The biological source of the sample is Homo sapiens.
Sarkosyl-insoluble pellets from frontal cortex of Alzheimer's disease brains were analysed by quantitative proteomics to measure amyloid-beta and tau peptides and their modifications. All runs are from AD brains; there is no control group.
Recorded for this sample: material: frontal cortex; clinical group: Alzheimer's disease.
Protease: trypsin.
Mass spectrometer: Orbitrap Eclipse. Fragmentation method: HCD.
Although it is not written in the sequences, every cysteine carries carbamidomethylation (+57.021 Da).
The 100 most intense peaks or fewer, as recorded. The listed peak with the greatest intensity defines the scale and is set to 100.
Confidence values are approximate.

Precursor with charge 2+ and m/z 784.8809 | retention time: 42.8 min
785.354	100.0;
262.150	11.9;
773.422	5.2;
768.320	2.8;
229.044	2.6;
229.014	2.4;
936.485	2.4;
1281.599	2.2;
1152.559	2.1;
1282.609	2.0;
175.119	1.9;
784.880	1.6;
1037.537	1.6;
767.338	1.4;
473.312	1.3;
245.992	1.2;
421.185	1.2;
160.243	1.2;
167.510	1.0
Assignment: SSLEDTYGAGDGLKR, probability 99%
Calculated monoisotopic mass: 1567.7478 Da
Precursor mass error: -0.4 ppm
Explained intensity: 14%
Source protein: IQ motif and SEC7 domain-containing protein 2 (IQSEC2, Q5JU85)
Protein positions: 1123-1137
Observed mass: 1567.747 Da
Order taken from the database: S1-L3, G8-D11, G12-K14
Peaks accounted for:
y1+: 175.12
y4+: 473.31
y8+: 773.42
y9+: 936.49
y10+: 1037.54
y11+: 1152.56
y12+: 1281.60
precursor++: 784.88
y12+ M+1: 1282.61